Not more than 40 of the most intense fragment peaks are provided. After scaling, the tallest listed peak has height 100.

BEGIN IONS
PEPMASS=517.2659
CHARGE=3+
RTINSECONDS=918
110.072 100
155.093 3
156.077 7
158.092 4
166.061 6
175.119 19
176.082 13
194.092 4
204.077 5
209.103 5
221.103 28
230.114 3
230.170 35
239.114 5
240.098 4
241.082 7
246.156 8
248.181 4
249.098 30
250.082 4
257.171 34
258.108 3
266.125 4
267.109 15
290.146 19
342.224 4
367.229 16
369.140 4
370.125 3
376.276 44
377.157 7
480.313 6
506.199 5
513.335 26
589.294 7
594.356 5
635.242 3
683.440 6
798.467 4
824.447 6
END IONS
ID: EHQEEVDGLHK[TMT6plex] - firm
Modifications: a TMT 6/10/11-plex tag on K11; Chemical formula: C63[13C]4H105N18[15N]O23; Theoretical neutral mass: 1548.7735 Da; Error: +1.5 ppm; Explained intensity: 64%; Protein: Keratin, type I cytoskeletal 20 (KRT20, P35900); Protein positions: 207-217; Taxon: Homo sapiens; Precursor neutral mass: 1548.776 Da
Marked peaks: [(110.07, "imm H"), (230.11, "QE-CO internal"), (230.17, "intact tag"), (239.11, "a2"), (240.10, "QE-H2O internal"), (249.10, "b2-H2O"), (257.17, "y2^2+"), (258.11, "QE internal"), (266.13, "HQ internal"), (267.11, "b2"), (342.22, "y4^2+"), (376.28, "y1"), (377.16, "b3-H2O"), (506.20, "b4-H2O"), (513.34, "y2"), (635.24, "b5-H2O"), (683.44, "y4"), (798.47, "y5")]

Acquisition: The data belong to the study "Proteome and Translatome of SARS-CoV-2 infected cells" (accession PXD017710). The material is from Homo sapiens. Sample conditions: run type: fraction series; material: cells; fraction: 1. Digestion enzyme: trypsin. MS/MS on Q Exactive HF, fragmentation by HCD.